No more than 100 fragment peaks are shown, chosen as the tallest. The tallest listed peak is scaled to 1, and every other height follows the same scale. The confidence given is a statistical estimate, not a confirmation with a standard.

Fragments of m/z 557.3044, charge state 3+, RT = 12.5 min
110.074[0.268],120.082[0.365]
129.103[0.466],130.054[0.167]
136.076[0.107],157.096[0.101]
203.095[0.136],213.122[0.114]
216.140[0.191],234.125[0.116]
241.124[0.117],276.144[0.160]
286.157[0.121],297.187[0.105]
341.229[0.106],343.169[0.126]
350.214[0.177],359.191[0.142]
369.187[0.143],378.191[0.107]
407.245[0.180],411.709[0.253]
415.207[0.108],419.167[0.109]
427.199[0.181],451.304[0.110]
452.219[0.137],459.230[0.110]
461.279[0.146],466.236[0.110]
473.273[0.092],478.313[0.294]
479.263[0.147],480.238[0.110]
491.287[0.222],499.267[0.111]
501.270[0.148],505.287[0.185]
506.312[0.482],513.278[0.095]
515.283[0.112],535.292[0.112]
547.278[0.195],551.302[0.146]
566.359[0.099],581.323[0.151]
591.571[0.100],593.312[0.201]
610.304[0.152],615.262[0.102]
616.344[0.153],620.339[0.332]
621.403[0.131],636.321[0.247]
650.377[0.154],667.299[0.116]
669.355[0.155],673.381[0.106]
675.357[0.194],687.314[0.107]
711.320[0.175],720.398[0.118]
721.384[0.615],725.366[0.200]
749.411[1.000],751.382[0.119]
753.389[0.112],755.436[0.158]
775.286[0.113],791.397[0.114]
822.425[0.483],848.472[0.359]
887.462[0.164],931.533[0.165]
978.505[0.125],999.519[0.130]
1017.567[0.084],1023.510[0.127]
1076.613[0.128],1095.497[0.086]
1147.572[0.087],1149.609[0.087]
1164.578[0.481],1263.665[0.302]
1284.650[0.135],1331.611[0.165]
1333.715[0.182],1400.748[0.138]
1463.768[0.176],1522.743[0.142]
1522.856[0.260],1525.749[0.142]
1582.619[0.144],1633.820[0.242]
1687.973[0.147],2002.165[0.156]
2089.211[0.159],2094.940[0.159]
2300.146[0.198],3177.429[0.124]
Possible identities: {"GVLHVWGVTTEKSKE": "99%"}
Calculated mass: 1668.8835 Da
Error: +4.7 ppm
Intensity explained: 42%
Cleavages seen: 11 of 14
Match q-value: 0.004
From protein: Interferon gamma receptor 1 (IFNGR1, P15260)
Position in protein: 219-233
Taxon: Homo sapiens
Precursor neutral mass: 1668.891 Da
Residues whose order the peaks leave open: G1-V2, K12-K14
Fragment assignments:
491.287 → y4+
620.339 → y5+
721.384 → y6+
822.425 → y7+
411.709 → y7++
978.505 → y9+
1164.578 → y10+
1263.665 → y11+
1400.748 → y12+
157.096 → b2+
407.245 → b4+
506.312 → b5+
749.411 → b7+
848.472 → b8+
1522.856 → b14+
130.054 → y1-H2O+
473.273 → y4-H2O+
1147.572 → y10-NH3+
931.533 → b9-H2O+
581.323 → b11-H2O++
753.389 → b14-NH3++
129.103 → a2+
478.313 → a5+
551.302 → prec-H2O+++
359.191 → internal-TEK
480.238 → internal-HVWG
110.074 → immonium H

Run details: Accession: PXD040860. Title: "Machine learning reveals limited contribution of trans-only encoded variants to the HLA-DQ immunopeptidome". Taxon: Homo sapiens. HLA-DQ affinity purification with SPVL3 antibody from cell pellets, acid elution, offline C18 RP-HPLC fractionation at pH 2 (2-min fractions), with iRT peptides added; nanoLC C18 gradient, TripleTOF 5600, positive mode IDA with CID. The sample: run type: fraction series; strain: IHW09013; material: HLA-homozygous B lymphoblastoid cells; medium: RPMI with 15% fetal bovine serum and sodium pyruvate; extract: HLA-DQ-bound peptides (SPVL3 antibody affinity eluate); fraction: RP-HPLC fraction 20. Sample preparation did not include digestion with a protease. Instrument: TripleTOF 5600.